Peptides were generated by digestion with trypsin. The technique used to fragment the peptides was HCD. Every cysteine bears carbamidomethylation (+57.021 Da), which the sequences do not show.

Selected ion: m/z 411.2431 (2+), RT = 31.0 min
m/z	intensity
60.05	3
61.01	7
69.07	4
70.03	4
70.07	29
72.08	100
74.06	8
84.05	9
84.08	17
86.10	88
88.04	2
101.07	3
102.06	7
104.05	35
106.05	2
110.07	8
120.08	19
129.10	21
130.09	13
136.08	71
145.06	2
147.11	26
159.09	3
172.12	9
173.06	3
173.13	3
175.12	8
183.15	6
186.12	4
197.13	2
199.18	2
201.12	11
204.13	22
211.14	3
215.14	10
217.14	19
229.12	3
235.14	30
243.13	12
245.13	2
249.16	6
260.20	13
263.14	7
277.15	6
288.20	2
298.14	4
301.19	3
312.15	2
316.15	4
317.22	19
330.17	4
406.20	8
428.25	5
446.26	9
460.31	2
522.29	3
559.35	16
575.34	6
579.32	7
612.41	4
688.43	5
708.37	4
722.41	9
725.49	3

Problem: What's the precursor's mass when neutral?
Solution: The m/z less the proton mass (1.00728), all multiplied by 2, is 820.472 Da.

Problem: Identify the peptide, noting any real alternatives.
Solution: VYLEIGK
P(correct): 0.99

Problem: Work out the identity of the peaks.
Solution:
mz,ion
147.11,y1 +K
204.13,y2 +G
317.22,y3 +I
446.26,y4 +E
559.35,y5 +L
722.41,y6 +Y
263.14,b2 +VY
129.10,y1-H2O
130.09,y1-NH3
186.12,y2-H2O
428.25,y4-H2O
245.13,b2-H2O
235.14,a2
215.14,internal LE-CO
243.13,internal LE
249.16,internal YL-CO
277.15,internal YL
406.20,internal YLE
72.08,immonium V
84.05,immonium E-H2O
84.08,immonium K-NH3
86.10,immonium L/I
102.06,immonium E
136.08,immonium Y

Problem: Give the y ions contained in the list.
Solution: y1, y2, y3, y4, y5 and y6.

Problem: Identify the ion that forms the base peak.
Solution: m/z 72.08 is due to immonium V, that is, the immonium ion of valine.

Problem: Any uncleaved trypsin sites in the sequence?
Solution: Missed sites: 0.